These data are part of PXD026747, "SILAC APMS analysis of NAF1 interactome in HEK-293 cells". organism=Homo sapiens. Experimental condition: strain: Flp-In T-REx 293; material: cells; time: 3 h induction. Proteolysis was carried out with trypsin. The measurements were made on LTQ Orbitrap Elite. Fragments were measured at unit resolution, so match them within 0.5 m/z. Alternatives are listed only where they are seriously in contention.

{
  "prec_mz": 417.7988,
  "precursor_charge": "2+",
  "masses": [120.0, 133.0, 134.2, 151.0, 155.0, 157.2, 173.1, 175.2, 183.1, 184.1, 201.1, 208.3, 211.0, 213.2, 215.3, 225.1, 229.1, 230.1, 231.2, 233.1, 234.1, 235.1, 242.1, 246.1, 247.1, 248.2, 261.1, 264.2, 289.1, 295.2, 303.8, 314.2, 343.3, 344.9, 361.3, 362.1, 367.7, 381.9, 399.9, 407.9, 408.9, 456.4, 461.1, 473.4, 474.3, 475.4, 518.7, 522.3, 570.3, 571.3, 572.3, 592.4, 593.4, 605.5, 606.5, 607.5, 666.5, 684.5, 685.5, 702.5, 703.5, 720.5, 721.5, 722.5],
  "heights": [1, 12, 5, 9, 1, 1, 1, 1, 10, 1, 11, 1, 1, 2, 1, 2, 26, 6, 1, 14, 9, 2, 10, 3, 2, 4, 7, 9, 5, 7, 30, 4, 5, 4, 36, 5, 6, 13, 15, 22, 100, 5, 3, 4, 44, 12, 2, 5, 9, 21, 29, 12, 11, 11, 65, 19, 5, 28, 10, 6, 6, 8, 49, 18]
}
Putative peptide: IDK[Label:2H(4)]PILK[Label:2H(4)]
Match probability: 99%
PTMs: a SILAC label on K3 and a SILAC label on K7; Molecular formula: C39H63[2H]8N9O10; Monoisotopic mass: 833.5826 Da; Mass error: +0.5 ppm; Share of listed intensity explained: 67%; Cleavages seen: 5 of 6; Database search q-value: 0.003; Precursor neutral mass: 833.583 Da
Fragment assignments: 133.0 [y(1)-H2O]; 151.0 [y(1)]; 201.1 [a(2)]; 229.1 [b(2)]; 264.2 [y(2)]; 303.8 [y(5)++]; 343.3 [b(3)-H2O]; 361.3 [b(3)]; 362.1 [b(3) M+1]; 408.9 [p-H2O++]; 456.4 [y(4)-H2O]; 474.3 [y(4)]; 475.4 [y(4) M+1]; 571.3 [b(5)]; 606.5 [y(5)]; 607.5 [y(5) M+1]; 666.5 [b(6)-H2O]; 684.5 [b(6)]; 685.5 [b(6) M+1]; 703.5 [y(6)-H2O]; 721.5 [y(6)]; 722.5 [y(6) M+1]